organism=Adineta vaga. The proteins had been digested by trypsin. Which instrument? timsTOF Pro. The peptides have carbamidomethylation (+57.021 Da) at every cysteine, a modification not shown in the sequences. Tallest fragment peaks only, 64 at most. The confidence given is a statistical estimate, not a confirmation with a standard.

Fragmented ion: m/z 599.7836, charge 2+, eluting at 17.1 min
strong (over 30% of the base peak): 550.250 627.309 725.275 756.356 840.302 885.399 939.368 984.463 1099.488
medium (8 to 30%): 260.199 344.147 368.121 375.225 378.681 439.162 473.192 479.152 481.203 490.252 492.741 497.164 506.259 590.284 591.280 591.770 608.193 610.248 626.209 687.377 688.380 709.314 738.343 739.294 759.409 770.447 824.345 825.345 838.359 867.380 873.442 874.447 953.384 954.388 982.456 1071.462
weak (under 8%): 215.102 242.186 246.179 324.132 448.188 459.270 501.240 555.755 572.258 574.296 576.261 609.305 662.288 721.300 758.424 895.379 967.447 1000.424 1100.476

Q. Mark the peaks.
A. 260.199 = y2 +IK, 375.225 = y3 +D, 490.252 = y4 +D, 627.309 = y5 +H, 756.356 = y6 +E, 378.681 = y6^2, 885.399 = y7 +E, 984.463 = y8 +V, 492.741 = y8^2, 1099.488 = y9 +D, 550.250 = y9^2, 215.102 = b2 +VD, 572.258 = b5 +VEE, 709.314 = b6 +H, 824.345 = b7 +D, 939.368 = b8 +D, 242.186 = y2-18, 609.305 = y5-18, 738.343 = y6-18, 867.380 = y7-18, 967.447 = y8-17, 591.280 = prec-17^2, 344.147 = DVE internal, 368.121 = HDD internal, 473.192 = DVEE internal, 481.203 = HDDI internal, 497.164 = EHDD internal

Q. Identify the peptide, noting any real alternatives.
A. VDVEEHDDIK
Probability: 0.99
Likely also present: ADHDALDVANR (2+), giving 324.132 = b3, 459.270 = y4, 574.296 = y5, 687.377 = y6, 873.442 = y8